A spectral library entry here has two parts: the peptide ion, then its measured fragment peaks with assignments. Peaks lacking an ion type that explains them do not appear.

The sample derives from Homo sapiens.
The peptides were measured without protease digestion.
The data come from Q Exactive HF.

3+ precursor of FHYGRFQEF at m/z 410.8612
    101.071:2 immonium Q
    102.055:12 immonium E
    110.071:17 immonium H
    120.081:100 immonium F
    136.075:3 immonium Y
    166.086:33 y1
    257.139:12 a2
    273.135:2 HY-CO internal
    277.117:4 y2-H2O
    285.134:35 b2
    301.129:2 HY internal
    331.164:4 b5 2+
    377.190:2 YGR internal
    395.693:6 b6-H2O 2+
    404.696:5 b6 2+
    448.195:4 b3
    460.214:8 b7-NH3 2+
    468.727:10 b7 2+
    489.256:2 GRFQ internal
    524.735:3 b8-NH3 2+
    533.248:2 b8 2+
    661.318:1 b5
    936.444:2 b7
Certainty: 99%

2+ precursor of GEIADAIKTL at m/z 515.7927
    84.081:10 immonium K-NH3
    86.097:100 immonium L/I
    102.055:5 immonium E
    132.102:9 y1
    157.133:9 IA-CO internal
    159.076:13 a2
    185.128:7 IA internal
    187.071:18 b2
    233.149:10 y2
    258.108:6 ADA internal
    300.155:15 b3
    343.197:5 a4
    361.244:13 y3
    371.190:7 b4
    660.391:7 y6
    731.426:7 y7
Certainty: 99%

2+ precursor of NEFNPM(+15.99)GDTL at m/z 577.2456
    84.045:8 immonium E-H2O
    86.097:100 immonium L/I
    87.056:16 a1
    88.040:22 immonium D
    102.056:9 immonium E
    120.081:41 immonium F
    132.102:42 y1
    215.139:10 y2-H2O
    216.098:34 a2
    226.082:15 b2-H2O
    233.149:26 y2
    244.092:45 b2
    391.163:18 b3
    631.281:16 y6-H2O
    649.286:13 y6
Certainty: 98%